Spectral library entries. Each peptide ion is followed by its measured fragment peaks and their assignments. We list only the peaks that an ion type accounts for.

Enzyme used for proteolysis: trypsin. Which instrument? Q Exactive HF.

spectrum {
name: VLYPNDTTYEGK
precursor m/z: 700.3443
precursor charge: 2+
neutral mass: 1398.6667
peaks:
102.055(9) Imm-E
129.102(75) y1-H2O
130.086(20) y1-NH3
136.076(100) Imm-Y
147.113(38) y1
185.165(57) a2
186.123(7) y2-H2O
204.134(14) y2
213.159(49) b2
327.131(8) internal PND
512.732(23) y9^2
813.360(10) y7
927.408(13) y8
1024.457(31) y9
1187.529(7) y10
}
Assignment confidence: 99%

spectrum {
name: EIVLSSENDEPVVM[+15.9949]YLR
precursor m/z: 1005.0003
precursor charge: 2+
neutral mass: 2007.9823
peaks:
102.055(8) a1
136.075(36) Imm-Y
169.133(8) internal PV-CO
173.128(9) internal LS-CO
175.119(53) y1
183.112(8) internal LS-H2O
185.164(17) internal IV-CO
197.128(18) internal PV
201.123(21) internal LS
213.159(21) internal IV
215.139(70) a2
217.081(9) internal SE
225.123(11) b2-H2O
243.133(100) b2
288.202(11) y2
296.196(10) internal PVV
300.189(8) internal VLS
324.191(26) b3-H2O
342.202(60) b3
451.267(15) y3
455.287(8) b4
534.307(9) y4-CH4SO
598.300(17) y4
697.370(11) y5
829.495(23) y7-CH4SO
893.490(35) y7
958.539(12) y8-CH4SO
1022.533(15) y8
1137.557(9) y9
1187.602(12) y10-CH4SO
1251.602(10) y10
1316.643(9) y11-CH4SO
1403.675(13) y12-CH4SO
1467.672(11) y12
1490.715(15) y13-CH4SO
1554.710(16) y13
}
Assignment confidence: 99%

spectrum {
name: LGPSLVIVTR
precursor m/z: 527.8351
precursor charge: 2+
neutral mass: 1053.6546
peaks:
143.118(43) a2
158.091(17) y1-NH3
171.112(19) b2
175.118(100) y1
280.165(10) internal PSL-H2O
298.175(13) internal PSL
375.234(13) y3
442.781(13) y8^2
488.314(32) y4
587.388(46) y5
700.472(24) y6
787.503(32) y7
884.558(11) y8
941.578(17) y9
}
Assignment confidence: 99%

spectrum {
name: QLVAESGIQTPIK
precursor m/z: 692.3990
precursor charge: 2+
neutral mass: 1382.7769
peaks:
101.071(27) a1
102.055(16) Imm-E
129.102(100) y1-H2O
130.086(34) y1-NH3
147.112(69) y1
214.154(61) a2
224.138(28) b2-H2O
225.122(11) b2-NH3
242.149(48) b2
258.144(12) internal SGI
260.196(20) y2
323.206(18) b3-H2O
324.190(38) b3-NH3
341.218(32) b3
357.249(48) y3
458.296(23) y4
683.390(35) precursor-H2O^2
756.463(18) y7
843.492(52) y8
972.541(28) y9
1043.573(62) y10
1142.639(40) y11
}
Assignment confidence: 99%